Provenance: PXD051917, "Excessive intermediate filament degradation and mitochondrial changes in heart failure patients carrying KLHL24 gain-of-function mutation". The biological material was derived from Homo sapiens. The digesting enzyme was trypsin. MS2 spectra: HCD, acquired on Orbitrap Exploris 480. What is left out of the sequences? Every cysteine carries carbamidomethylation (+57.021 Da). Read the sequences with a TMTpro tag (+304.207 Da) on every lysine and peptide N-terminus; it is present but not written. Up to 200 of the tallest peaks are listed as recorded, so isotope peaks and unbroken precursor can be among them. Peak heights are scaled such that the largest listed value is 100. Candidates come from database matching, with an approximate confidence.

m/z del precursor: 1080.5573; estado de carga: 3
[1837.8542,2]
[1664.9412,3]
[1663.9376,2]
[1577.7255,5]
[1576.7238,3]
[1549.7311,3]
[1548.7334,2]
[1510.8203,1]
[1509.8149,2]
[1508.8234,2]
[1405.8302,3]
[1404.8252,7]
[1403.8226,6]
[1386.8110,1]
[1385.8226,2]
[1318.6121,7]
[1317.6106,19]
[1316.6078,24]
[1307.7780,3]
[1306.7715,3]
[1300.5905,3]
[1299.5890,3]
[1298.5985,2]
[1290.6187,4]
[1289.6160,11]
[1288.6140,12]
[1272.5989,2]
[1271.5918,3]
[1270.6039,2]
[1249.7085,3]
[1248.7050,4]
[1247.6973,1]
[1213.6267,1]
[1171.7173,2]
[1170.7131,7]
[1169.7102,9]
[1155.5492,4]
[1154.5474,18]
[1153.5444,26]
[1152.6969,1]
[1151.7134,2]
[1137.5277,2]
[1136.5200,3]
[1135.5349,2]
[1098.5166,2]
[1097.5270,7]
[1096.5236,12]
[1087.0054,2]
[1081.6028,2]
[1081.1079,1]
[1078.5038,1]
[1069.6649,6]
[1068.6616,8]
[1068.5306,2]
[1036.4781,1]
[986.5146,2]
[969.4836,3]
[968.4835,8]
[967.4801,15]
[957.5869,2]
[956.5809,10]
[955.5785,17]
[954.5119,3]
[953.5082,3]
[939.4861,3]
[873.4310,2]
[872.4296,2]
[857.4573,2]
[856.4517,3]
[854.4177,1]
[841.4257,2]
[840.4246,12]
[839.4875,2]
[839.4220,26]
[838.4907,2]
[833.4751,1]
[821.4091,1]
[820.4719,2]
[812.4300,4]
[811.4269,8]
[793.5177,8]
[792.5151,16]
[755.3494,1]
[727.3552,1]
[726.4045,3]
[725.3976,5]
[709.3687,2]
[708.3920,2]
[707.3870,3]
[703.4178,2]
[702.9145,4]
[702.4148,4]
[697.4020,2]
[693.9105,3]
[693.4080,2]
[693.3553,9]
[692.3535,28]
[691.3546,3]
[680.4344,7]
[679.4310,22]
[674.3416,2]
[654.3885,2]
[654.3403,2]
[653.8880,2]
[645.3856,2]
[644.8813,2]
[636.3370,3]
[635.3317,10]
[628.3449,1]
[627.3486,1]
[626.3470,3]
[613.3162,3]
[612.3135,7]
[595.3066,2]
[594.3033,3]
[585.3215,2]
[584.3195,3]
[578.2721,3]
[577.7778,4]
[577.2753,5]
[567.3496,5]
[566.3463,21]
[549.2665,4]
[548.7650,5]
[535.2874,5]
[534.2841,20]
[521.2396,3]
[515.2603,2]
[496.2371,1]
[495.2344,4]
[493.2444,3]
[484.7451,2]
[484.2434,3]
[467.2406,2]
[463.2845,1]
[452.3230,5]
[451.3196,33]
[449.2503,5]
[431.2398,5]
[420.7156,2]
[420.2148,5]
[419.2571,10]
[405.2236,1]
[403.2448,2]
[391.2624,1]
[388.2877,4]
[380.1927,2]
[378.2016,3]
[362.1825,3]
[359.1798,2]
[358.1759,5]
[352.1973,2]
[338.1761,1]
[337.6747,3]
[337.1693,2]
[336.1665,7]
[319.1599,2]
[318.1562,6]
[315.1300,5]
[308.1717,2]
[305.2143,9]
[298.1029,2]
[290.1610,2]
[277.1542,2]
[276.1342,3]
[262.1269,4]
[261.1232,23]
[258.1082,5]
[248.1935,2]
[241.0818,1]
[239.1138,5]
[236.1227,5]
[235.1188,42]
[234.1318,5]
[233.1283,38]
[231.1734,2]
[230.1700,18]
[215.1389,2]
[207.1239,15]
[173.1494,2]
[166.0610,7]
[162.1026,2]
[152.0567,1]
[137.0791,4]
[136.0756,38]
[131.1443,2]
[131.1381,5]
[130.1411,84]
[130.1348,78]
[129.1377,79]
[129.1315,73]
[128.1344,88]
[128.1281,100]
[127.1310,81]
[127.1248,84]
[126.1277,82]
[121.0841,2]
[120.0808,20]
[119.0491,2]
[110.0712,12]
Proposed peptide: NDTGFQEGYPYPYPHTLYLLDK
Est. probability: 0.99
Mods: only the fixed ones
Elemental formula: C140[13C]14H221N29[15N]4O43
Theoretical neutral mass: 3238.6472 Da
Error: +0.9 ppm
Matched intensity: 90%
Bonds covered: 19 of 21
Neutral mass: 3238.650 Da
Residues whose order the peaks leave open: P10-Y11, P12-Y13
Explained peaks: y1 at 451.3196, y2 at 566.3463, y3 at 679.4310, y4 at 792.5151, y5 at 955.5785, y6 at 1068.6616, y7 at 1169.7102, y8 at 1306.7715, y8^2 at 653.8880, y9 at 1403.8226, y9^2 at 702.4148, y11 at 1663.9376, b1 at 419.2571, b2 at 534.2841, b3 at 635.3317, b4 at 692.3535, b5 at 839.4220, b6 at 967.4801, b7 at 1096.5236, b8 at 1153.5444, b9 at 1316.6078, b11 at 1576.7238, y8-18^2 at 644.8813, y9-18 at 1385.8226, y9-18^2 at 693.4080, b4-18 at 674.3416, b5-18 at 821.4091, b7-18 at 1078.5038, b8-18 at 1135.5349, b8-17 at 1136.5200, b9-18 at 1298.5985, b9-17 at 1299.5890, a1 at 391.2624, a5 at 811.4269, a6 at 939.4861, a7 at 1068.5306, a9 at 1288.6140, a11 at 1548.7334, internal-PH-28 at 207.1239, internal-TL at 215.1389, internal-YP-28 at 233.1283, internal-PH at 235.1188, internal-HT at 239.1138, internal-QE at 258.1082, internal-YP at 261.1232, internal-FQ at 276.1342, internal-LY at 277.1542, internal-QEG at 315.1300, internal-PHT-18 at 318.1562, internal-PHT at 336.1665, internal-HTL at 352.1973, internal-PYP at 358.1759, internal-TLY at 378.2016, internal-PHTL at 449.2503, internal-PYPH at 495.2344, internal-HTLY at 515.2603, internal-YPYP at 521.2396, internal-PHTLY at 612.3135, internal-PYPHTL at 709.3687, internal-PHTLYL at 725.3976, internal-PYPYPH at 755.3494, Imm-H at 110.0712, Imm-F at 120.0808, Imm-Y at 136.0756, cleaved tag at 305.2143, reporter at 126.1277, reporter at 127.1248, reporter at 127.1310, reporter at 128.1281, reporter at 128.1344, reporter at 129.1315, reporter at 129.1377, reporter at 130.1348, reporter at 130.1411, reporter at 131.1381, reporter at 131.1443, Imm-F iso1 at 121.0841, Imm-Y iso1 at 137.0791, internal-YP-28 iso1 at 234.1318, internal-PH iso1 at 236.1227, internal-YP iso1 at 262.1269, internal-PHT-18 iso1 at 319.1599, internal-PHT iso1 at 337.1693, internal-PYP iso1 at 359.1798, y1 iso1 at 452.3230, internal-PYPH iso1 at 496.2371, b2 iso1 at 535.2874, y2 iso1 at 567.3496, internal-PHTLY iso1 at 613.3162, b3 iso1 at 636.3370, y8-18^2 iso1 at 645.3856, y8^2 iso1 at 654.3885, y3 iso1 at 680.4344, b4 iso1 at 693.3553, y9-18^2 iso1 at 693.9105, y9^2 iso1 at 702.9145, y9^2 iso2 at 703.4178, internal-PHTLYL iso1 at 726.4045, y4 iso1 at 793.5177, a5 iso1 at 812.4300, b5 iso1 at 840.4246, b5 iso2 at 841.4257, y5 iso1 at 956.5809, y5 iso2 at 957.5869, b6 iso1 at 968.4835, b6 iso2 at 969.4836, y6 iso1 at 1069.6649, b7 iso1 at 1097.5270, b8-17 iso1 at 1137.5277, b8 iso1 at 1154.5474, b8 iso2 at 1155.5492, y7 iso1 at 1170.7131, y7 iso2 at 1171.7173, a9 iso1 at 1289.6160, a9 iso2 at 1290.6187, b9-17 iso1 at 1300.5905, y8 iso1 at 1307.7780, b9 iso1 at 1317.6106, b9 iso2 at 1318.6121, y9 iso1 at 1404.8252, y9 iso2 at 1405.8302, a11 iso1 at 1549.7311, b11 iso1 at 1577.7255, y11 iso1 at 1664.9412